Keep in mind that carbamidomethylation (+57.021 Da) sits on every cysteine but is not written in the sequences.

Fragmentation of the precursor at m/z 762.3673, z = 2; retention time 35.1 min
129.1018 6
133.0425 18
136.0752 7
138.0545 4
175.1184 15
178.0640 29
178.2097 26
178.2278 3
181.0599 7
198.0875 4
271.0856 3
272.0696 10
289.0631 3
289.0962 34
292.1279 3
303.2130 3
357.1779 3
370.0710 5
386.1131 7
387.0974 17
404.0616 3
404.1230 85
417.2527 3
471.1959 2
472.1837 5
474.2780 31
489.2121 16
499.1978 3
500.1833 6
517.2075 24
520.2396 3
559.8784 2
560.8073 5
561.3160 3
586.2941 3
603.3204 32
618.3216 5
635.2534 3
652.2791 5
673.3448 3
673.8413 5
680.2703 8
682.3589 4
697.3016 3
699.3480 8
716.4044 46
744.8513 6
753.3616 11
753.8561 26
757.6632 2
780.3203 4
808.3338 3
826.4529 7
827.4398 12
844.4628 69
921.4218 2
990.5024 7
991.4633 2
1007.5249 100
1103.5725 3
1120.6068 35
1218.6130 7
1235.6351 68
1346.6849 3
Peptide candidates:
  CQDLYQLEGNKR - confident
PTMs: only the fixed ones; Mass error: +0.1 ppm; Bond coverage: 10 of 11; Observed mass: 1522.720 Da; Residues whose order the peaks leave open: C1-Q2
Ion assignments: 133.0425 -> a1, 136.0752 -> immonium Y, 175.1184 -> y1, 271.0856 -> b2-H2O, 272.0696 -> b2-NH3, 289.0962 -> b2, 292.1279 -> YQ internal, 303.2130 -> y2, 357.1779 -> QDL internal, 386.1131 -> b3-H2O, 387.0974 -> b3-NH3, 404.1230 -> b3, 417.2527 -> y3, 474.2780 -> y4, 489.2121 -> a4, 499.1978 -> b4-H2O, 500.1833 -> b4-NH3, 517.2075 -> b4, 520.2396 -> QDLY internal, 560.8073 -> y9 2+, 586.2941 -> y5-NH3, 603.3204 -> y5, 618.3216 -> y10 2+, 652.2791 -> a5, 673.3448 -> y11-H2O 2+, 673.8413 -> y11-NH3 2+, 680.2703 -> b5, 716.4044 -> y6, 753.3616 -> p-H2O 2+, 753.8561 -> p-NH3 2+, 808.3338 -> b6, 826.4529 -> y7-H2O, 827.4398 -> y7-NH3, 844.4628 -> y7, 990.5024 -> y8-NH3, 1007.5249 -> y8, 1120.6068 -> y9, 1218.6130 -> y10-NH3, 1235.6351 -> y10

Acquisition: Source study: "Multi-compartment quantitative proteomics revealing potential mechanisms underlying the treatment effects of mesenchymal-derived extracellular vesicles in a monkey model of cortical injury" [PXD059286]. Organism(s): Macaca mulatta. Proteins were subjected to digestion with trypsin. Precursors were fragmented using HCD; instrument: Orbitrap Fusion Lumos.